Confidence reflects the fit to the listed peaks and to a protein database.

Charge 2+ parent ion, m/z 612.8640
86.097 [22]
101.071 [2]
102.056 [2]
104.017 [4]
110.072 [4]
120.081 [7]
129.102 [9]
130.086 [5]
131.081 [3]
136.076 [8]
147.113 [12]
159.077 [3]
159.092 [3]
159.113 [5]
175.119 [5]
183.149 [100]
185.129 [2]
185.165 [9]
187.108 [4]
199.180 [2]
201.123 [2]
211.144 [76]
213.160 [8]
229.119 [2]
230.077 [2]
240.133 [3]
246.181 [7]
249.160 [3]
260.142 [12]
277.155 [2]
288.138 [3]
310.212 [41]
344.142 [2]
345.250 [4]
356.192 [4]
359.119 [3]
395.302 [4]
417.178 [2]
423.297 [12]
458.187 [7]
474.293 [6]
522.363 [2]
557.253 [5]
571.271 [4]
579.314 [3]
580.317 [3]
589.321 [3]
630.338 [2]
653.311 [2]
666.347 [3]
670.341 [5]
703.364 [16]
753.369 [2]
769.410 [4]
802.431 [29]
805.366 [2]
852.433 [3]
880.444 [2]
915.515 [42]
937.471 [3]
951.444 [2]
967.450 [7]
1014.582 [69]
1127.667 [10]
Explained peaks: 147.113 y1 +K; 246.181 y2 +V; 345.250 y3 +V; 474.293 y4 +E; 589.321 y5 +D; 703.364 y6 +N; 802.431 y7 +V; 915.515 y8 +L; 1014.582 y9 +V; 1127.667 y10 +I; 211.144 b2 +PI; 310.212 b3 +V; 423.297 b4 +L; 522.363 b5 +V; 129.102 y1-H2O; 130.086 y1-NH3; 183.149 a2; 395.302 a4; 185.165 internal IV-CO; 201.123 internal EV-CO; 213.160 internal IV; 229.119 internal EV; 230.077 internal ND; 359.119 internal NDE; 458.187 internal VNDE; 86.097 immonium L/I; 102.056 immonium E
Matches: {"PIVLVNDEVVK": "99%"}
Mods: none
Formula: C56H97N13O17
Monoisotopic mass: 1223.7125 Da
Precursor mass error: +0.7 ppm
Backbone bonds with an ion: 10 of 10
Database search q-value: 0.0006
Observed mass: 1223.713 Da
Cleavage: one end was not made by the enzyme
Residues whose order the peaks leave open: none

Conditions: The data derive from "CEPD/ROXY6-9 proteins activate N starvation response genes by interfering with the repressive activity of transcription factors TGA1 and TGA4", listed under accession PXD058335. Source species: Arabidopsis thaliana. Sample details: strain: Col-0; material: root; treatment: biotin 150 µM, 1 h; extract: streptavidin pull-down of biotinylated proteins. Cleaved with trypsin. The instrument was Q Exactive HF. These are deconvoluted peaks, so an ion of higher charge, the precursor included, can appear at its 1+ m/z.